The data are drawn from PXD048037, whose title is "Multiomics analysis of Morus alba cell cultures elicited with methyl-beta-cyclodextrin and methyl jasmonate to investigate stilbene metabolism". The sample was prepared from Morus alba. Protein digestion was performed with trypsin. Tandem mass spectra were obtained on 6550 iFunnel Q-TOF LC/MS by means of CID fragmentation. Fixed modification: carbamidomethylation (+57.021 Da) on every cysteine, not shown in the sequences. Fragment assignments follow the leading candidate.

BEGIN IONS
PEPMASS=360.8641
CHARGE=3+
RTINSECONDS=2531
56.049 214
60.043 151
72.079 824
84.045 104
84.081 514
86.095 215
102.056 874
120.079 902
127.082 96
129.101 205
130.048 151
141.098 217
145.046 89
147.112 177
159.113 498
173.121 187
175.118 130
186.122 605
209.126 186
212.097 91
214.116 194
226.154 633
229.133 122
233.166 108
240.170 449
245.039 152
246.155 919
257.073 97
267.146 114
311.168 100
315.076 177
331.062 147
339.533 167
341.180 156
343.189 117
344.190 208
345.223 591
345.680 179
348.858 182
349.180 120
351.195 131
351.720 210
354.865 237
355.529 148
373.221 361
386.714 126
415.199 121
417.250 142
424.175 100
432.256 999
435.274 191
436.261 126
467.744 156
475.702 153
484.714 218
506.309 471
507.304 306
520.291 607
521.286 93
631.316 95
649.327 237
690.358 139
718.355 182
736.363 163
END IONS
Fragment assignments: 175.118 = y1 +R; 345.223 = y3 +GL; 432.256 = y4 +S; 649.327 = b5; 736.363 = b6 +S; 467.744 = y8-H2O(2+); 631.316 = b5-H2O; 718.355 = b6-H2O; 60.043 = immonium S; 84.045 = immonium E-H2O; 84.081 = immonium K-NH3; 86.095 = immonium L/I; 102.056 = immonium E
Leading candidate: KDIYESGLR - fair, 70%; alternatively none of these - speculative, 30%
Observed mass: 1079.570 Da